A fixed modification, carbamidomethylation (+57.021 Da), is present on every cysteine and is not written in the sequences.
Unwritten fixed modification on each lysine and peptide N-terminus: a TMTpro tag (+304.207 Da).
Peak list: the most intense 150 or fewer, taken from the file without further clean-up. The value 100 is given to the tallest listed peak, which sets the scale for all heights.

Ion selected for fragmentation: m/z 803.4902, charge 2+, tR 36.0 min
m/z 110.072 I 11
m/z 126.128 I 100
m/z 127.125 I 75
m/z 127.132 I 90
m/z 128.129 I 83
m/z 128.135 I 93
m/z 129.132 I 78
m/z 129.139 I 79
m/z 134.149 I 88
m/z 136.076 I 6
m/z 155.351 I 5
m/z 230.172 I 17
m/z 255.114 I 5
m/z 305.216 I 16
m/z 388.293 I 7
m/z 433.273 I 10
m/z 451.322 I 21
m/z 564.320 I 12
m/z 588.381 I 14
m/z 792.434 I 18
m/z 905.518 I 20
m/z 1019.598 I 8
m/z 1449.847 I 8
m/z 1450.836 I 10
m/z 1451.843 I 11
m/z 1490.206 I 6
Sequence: QMVEILHK
ID confidence: 0.99
PTMs: only the fixed ones
Calculated monoisotopic mass: 1604.9569 Da
Precursor mass error: +5.5 ppm
Bond coverage: 6 of 7
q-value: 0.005
Measured neutral mass: 1604.966 Da
Peak identities: 110.072 is Imm-H, 126.128 is tag reporter, 127.125 is tag reporter, 127.132 is tag reporter, 128.129 is tag reporter, 128.135 is tag reporter, 129.132 is tag reporter, 129.139 is tag reporter, 134.149 is tag reporter, 305.216 is cleaved tag, 433.273 is b1, 451.322 is y1, 564.320 is b2, 588.381 is y2, 792.434 is b4, 905.518 is b5

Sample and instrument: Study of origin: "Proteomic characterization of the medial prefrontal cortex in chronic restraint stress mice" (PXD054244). Derived from Mus musculus. Experimental condition: material: medial prefrontal cortex. Protein digestion was performed with trypsin. Instrument | Orbitrap Fusion Lumos.